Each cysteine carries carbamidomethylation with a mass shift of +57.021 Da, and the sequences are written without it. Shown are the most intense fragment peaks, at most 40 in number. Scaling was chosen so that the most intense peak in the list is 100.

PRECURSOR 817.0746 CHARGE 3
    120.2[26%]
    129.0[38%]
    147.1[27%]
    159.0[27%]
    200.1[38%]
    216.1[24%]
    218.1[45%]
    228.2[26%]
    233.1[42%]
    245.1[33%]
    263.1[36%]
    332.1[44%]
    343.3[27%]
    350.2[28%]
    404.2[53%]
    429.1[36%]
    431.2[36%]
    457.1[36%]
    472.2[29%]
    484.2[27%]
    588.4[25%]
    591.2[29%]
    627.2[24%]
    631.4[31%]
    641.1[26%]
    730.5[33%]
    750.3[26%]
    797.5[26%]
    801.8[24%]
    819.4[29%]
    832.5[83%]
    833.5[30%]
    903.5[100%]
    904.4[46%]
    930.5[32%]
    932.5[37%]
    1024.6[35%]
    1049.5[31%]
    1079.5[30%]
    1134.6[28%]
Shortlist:
1. FDSVAGGLDADGLTNLADELASVAK, 0.90
Elemental formula: C105H169N27O40 | Calculated monoisotopic mass: 2448.2020 Da | Mass error: -0.0 ppm | Share of listed intensity explained: 51% | Bonds covered: 9 of 24 | Species: Mycolicibacterium smegmatis | Residues the ladder does not order: F1-D2, V4-L16, D18-E19, L20-A21
Fragment assignments:
ion	m/z
y1-H2O	129.0
y1	147.1
y3++	159.0
y2-H2O	200.1
y2	218.1
b2-H2O	245.1
b2	263.1
b3-H2O	332.1
b3	350.2
y4	404.2
b4-H2O	431.2
y6	588.4
y15-NH3++ or y15-H2O++	750.3
y8	832.5
y8 isotope	833.5
y9	903.5
y9 isotope	904.4

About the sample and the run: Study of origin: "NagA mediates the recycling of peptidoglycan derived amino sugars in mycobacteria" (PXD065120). The specimen is from Mycolicibacterium smegmatis. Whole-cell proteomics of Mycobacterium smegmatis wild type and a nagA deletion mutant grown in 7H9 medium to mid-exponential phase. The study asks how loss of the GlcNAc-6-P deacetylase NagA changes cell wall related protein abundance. Conditions of this sample: material: whole cells; medium: Middlebrook 7H9; time: mid-exponential phase (OD600 0.8); genotype: nagA deletion mutant. The peptides result from digestion with trypsin. The peptides were measured on Orbitrap Fusion. Fragment tolerance: 0.5 m/z.